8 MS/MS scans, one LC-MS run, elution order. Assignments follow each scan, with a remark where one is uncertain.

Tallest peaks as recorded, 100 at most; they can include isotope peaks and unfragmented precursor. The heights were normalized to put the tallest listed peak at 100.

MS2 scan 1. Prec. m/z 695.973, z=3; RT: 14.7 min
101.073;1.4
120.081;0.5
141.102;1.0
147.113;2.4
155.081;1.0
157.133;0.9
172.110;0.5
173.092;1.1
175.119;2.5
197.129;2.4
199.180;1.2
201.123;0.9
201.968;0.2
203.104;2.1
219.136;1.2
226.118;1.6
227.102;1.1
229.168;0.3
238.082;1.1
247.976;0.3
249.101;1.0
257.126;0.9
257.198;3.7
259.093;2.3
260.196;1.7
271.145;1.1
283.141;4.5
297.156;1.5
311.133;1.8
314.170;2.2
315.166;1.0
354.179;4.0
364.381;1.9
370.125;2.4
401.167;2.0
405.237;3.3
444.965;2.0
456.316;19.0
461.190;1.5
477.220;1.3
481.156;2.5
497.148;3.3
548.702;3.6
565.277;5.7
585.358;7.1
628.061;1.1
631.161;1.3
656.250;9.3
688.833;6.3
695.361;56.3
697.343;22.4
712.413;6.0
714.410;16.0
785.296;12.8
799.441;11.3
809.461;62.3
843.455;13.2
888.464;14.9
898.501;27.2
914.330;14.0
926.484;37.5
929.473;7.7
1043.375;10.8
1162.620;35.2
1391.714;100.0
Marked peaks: 147.113 [y1] | 260.196 [y2] | 297.156 [b3-18] | 315.166 [b3] | 456.316 [y4] | 548.702 [b10-18(2+)] | 585.358 [y5] | 656.250 [b6] | 714.410 [y6] | 785.296 [b7] | 843.455 [y7] | 914.330 [b8] | 1043.375 [b9]
Matches:
1) KADD(-18.01)DEEEEAEEEEPVIK (confidence 35%)
2) KADDD(-18.01)EEEEAEEEEPVIK (confidence 35%)
3) KAD(-18.01)DDEEEEAEEEEPVIK (confidence 10%)
4) KADDDE(-18.01)EEEAEEEEPVIK (confidence 5%)
The doubt is over which residue is modified.

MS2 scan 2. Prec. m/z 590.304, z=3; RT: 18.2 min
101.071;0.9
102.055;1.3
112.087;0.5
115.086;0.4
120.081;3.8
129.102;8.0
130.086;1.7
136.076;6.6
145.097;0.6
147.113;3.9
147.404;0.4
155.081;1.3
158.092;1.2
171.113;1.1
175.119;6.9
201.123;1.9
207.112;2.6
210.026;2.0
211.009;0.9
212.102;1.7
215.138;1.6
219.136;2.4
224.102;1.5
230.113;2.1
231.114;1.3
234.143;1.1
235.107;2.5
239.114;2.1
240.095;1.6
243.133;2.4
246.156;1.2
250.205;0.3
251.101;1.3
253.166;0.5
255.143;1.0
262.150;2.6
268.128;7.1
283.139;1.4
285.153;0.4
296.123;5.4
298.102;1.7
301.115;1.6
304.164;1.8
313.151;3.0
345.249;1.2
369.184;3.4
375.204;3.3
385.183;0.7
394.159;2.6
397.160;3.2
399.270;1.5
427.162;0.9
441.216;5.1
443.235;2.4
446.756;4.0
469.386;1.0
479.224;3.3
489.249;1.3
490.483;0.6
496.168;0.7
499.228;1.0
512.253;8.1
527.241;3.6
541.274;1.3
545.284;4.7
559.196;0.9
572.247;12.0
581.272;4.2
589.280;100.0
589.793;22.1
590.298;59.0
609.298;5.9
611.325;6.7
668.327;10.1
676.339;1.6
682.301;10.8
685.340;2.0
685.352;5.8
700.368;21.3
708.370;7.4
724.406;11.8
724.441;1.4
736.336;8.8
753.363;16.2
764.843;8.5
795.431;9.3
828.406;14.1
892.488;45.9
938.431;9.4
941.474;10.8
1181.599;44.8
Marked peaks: 101.071 [imm(Q)] | 102.055 [imm(E)] | 112.087 [imm(R-17)] | 136.076 [imm(Y)] | 158.092 [y1-17] | 175.119 [y1] | 207.112 [a2] | 235.107 [b2] | 283.139 [internal-GQP] | 301.115 [internal-N(+0.98)GQ] | 304.164 [y2] | 441.216 [y3] | 446.756 [y8(2+)] | 512.253 [y4] | 590.298 [prec(3+)] | 611.325 [y5] | 708.370 [y13-18(2+)] | 724.406 [y6] | 795.431 [y7] | 892.488 [y8]
Matches:
1) YATQLN(+0.98)GQPALVAHER (confidence 85%)
Chemical formula: C77H121N23O25; Share of listed intensity explained: 31%

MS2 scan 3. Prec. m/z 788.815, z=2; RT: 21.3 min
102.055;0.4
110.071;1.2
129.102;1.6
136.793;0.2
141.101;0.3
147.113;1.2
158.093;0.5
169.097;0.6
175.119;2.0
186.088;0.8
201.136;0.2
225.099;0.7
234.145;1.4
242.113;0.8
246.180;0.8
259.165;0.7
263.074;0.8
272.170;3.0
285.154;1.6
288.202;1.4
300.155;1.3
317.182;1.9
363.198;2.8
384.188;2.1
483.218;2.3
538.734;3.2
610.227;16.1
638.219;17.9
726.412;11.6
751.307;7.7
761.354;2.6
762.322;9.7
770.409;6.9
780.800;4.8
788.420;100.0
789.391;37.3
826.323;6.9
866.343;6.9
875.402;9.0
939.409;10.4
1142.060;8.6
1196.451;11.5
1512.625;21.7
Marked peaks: 102.055 [imm(E)] | 110.071 [imm(H)] | 129.102 [y1-18] | 147.113 [y1] | 234.145 [y2] | 317.182 [y3-64] | 538.734 [y9(2+)] | 610.227 [a5] | 638.219 [b5] | 751.307 [b6] | 762.322 [y7-64] | 826.323 [y7] | 866.343 [b7] | 939.409 [y8] | 1196.451 [b10]
Matches:
1) C(+39.99)LEDHIDNTDM(+15.99)SK (confidence 70%)

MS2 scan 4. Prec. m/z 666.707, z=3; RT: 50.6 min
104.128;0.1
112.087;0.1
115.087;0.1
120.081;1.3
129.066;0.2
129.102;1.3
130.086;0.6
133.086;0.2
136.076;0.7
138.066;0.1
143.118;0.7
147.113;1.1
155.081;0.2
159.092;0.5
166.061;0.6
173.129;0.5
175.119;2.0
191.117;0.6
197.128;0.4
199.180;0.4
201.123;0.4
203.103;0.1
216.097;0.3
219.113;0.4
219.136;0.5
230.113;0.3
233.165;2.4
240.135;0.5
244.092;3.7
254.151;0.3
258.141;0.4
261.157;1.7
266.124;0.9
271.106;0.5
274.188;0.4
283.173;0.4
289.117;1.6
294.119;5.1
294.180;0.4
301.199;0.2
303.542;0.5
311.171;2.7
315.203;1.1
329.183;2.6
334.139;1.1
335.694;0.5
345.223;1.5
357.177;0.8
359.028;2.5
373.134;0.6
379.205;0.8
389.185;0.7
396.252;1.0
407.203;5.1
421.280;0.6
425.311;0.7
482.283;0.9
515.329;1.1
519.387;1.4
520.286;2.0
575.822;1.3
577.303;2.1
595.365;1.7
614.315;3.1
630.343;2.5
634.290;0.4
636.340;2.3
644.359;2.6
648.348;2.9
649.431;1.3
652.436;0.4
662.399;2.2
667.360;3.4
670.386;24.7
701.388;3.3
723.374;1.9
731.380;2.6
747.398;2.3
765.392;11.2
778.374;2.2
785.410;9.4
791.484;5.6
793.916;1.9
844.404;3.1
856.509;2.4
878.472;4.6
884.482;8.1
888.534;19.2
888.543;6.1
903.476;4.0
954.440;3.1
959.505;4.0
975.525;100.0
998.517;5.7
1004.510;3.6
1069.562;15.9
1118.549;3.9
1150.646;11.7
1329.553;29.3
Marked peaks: 129.102 [y1-18] | 130.086 [y1-17] | 136.076 [imm(Y)] | 138.066 [a1] | 147.113 [y1] | 166.061 [b1] | 266.124 [a2] | 294.119 [b2] | 379.205 [a3] | 407.203 [b3] | 520.286 [b4] | 575.822 [y10(2+)] | 577.303 [b5] | 630.343 [b6-18] | 648.348 [b6] | 649.431 [y5] | 723.374 [b14-17(2+)] | 731.380 [b7-18] | 1150.646 [y10]
Matches:
1) (+27.99)-HQLIGATVGSDNKLYIIK (confidence 40%)

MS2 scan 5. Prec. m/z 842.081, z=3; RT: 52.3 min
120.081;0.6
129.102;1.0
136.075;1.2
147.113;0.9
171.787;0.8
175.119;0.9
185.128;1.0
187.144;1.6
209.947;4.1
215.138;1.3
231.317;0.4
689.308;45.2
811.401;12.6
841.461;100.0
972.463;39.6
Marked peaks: 129.102 [y1-18] | 136.075 [imm(Y)] | 147.113 [y1] | 185.128 [internal-AL] | 187.144 [a2] | 215.138 [b2] | 689.308 [y6] | 972.463 [y9]
Matches:
1) TIYTLQALSTGSGDAAPSVPTDDNK via the M+2 peak (confidence 60%)

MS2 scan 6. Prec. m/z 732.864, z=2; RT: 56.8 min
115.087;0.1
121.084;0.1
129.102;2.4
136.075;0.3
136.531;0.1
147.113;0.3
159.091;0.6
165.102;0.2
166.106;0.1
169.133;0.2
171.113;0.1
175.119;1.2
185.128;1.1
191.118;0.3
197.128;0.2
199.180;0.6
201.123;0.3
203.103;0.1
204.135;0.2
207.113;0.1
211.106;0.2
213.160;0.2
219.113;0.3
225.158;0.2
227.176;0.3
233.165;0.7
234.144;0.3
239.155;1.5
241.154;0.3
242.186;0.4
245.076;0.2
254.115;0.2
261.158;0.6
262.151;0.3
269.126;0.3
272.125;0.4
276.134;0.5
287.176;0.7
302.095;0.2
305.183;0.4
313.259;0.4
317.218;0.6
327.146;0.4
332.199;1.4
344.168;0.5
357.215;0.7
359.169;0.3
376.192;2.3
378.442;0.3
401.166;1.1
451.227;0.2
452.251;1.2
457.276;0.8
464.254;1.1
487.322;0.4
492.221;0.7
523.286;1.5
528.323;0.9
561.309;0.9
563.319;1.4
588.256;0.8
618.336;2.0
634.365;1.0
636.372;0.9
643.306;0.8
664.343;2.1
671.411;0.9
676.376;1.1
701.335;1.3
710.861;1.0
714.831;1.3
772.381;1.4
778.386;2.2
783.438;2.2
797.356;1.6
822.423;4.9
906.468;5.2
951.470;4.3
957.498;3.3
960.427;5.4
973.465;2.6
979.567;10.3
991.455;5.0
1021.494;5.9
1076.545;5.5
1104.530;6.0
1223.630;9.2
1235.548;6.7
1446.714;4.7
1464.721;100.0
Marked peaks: 159.091 [imm(W)] | 175.119 [y1] | 201.123 [a2] | 211.106 [b2-18] | 344.168 [y2-17] | 561.309 [y4] | 618.336 [y5] | 643.306 [b5] | 822.423 [y7] | 951.470 [y8] | 991.455 [b9] | 1076.545 [a10] | 1104.530 [b10] | 1464.721 [prec]
Matches:
1) (+27.99)-TVREEGFGSLWR (confidence 35%)

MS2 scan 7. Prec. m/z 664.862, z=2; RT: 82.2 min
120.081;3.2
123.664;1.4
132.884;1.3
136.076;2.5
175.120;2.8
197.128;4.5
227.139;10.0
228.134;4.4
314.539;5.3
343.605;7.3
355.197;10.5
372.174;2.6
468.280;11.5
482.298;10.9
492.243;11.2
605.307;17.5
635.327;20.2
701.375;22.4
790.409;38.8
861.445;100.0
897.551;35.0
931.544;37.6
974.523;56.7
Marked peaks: 175.120 [y1] | 227.139 [b2] | 228.134 [internal-VQ] | 355.197 [b3] | 468.280 [b4] | 492.243 [y4] | 790.409 [y7] | 861.445 [y8] | 974.523 [y9]
Matches:
1) (+27.99)-VVQLANALETSR (confidence 85%)
Chemical formula: C56H97N17O20; Share of listed intensity explained: 59%; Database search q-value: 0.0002

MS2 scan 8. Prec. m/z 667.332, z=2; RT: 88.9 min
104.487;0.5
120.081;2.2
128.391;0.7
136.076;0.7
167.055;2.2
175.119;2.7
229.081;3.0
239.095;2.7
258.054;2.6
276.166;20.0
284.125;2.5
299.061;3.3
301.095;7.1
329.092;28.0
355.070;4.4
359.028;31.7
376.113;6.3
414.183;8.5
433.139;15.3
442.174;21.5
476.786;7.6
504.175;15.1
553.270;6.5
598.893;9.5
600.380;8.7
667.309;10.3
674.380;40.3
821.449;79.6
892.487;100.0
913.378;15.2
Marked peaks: 120.081 [imm(F)] | 175.119 [y1] | 258.054 [b2] | 276.166 [y2] | 301.095 [a3] | 329.092 [b3] | 414.183 [a4] | 442.174 [b4] | 674.380 [y6] | 821.449 [y7] | 892.487 [y8]
Matches:
1) C(+57.02)N(-17.03)ALAFGLIDTR (confidence 75%)

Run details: The origin of the sample is Chlamydomonas reinhardtii. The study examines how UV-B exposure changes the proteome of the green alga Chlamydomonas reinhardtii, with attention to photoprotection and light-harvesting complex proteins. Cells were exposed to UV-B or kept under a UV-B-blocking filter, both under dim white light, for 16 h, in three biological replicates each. Recorded for this sample: material: cells, membrane-enriched pellet; treatment: control (UV-B blocked); time: 16 h; medium: High Salt Medium. Enzyme: trypsin. What were the spectra measured on? Q Exactive HF.